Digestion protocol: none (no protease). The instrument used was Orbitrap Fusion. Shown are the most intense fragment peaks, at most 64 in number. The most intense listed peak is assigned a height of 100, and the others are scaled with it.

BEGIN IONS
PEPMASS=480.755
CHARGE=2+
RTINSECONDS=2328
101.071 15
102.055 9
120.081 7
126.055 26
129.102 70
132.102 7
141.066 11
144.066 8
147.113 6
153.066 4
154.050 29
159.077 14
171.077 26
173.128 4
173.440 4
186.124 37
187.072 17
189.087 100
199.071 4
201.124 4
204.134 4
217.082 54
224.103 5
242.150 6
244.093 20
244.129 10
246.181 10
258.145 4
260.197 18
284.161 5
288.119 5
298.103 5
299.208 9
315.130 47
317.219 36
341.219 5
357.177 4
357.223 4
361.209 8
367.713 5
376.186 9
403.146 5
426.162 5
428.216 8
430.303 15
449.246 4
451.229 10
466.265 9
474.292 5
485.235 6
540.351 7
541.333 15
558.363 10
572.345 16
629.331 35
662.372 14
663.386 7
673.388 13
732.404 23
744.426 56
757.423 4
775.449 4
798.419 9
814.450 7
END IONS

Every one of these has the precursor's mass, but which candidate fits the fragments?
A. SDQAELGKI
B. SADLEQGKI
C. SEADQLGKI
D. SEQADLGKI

The peptide is SEADQLGKI (C). Matches (b and y ions) = 4 for A, 4 for B, 10 for C and 6 for D.

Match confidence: very high, 99%
Interpreted peaks:
101.071 immonium Q
102.055 immonium E
132.102 y1
189.087 a2
199.071 b2-H2O
217.082 b2
260.197 y2
288.119 b3
299.208 y3-H2O
315.130 internal-ADQ
317.219 y3
357.177 internal-DQL
403.146 b4
428.216 internal-ADQL
430.303 y4
541.333 y5-NH3
558.363 y5
673.388 y6
744.426 y7